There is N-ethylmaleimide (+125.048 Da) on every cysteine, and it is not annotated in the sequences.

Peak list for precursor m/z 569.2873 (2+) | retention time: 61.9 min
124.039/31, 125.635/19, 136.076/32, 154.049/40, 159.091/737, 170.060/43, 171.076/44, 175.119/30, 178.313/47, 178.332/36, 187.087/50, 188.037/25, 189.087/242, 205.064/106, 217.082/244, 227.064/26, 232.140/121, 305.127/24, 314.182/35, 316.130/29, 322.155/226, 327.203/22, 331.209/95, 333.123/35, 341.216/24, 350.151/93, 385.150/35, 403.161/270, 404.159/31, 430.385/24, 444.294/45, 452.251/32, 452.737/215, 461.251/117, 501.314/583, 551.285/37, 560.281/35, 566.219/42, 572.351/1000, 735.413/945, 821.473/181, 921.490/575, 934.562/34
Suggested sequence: SEWYAGLVGR
Chance of being right: 99%
Mods: none
Theoretical neutral mass: 1136.5615 Da
Precursor error: -1.2 ppm
Protein: RNA polymerase II subunit B1 CTD phosphatase RPAP2 homolog (RHTO0S_13e03290g, A0A061BAE8)
Protein's organism: Rhodotorula toruloides
Measured neutral mass: 1136.560 Da
Stretches of unproven order: S1-E2
Peak annotations:
136.076	imm Y
159.091	imm W
175.119	y1
189.087	a2
217.082	b2
232.140	y2
314.182	y3-17
316.130	internal-EW
322.155	internal-WY-28
327.203	internal-GLVG
331.209	y3
341.216	internal-AGLV
350.151	internal-WY
385.150	b3-18
403.161	b3
444.294	y4
452.737	y8-17^2
461.251	y8^2
501.314	y5
560.281	precursor-18^2
566.219	b4
572.351	y6
735.413	y7
921.490	y8

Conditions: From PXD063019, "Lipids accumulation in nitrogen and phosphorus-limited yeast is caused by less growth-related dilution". Organisms in this study: Yarrowia lipolytica and Rhodotorula toruloides. Experimental condition: strain: IFO0880; material: cells; method: label-free data-dependent acquisition, Orbitrap Fusion Lumos. Proteins were digested with trypsin. The fragments were produced by HCD.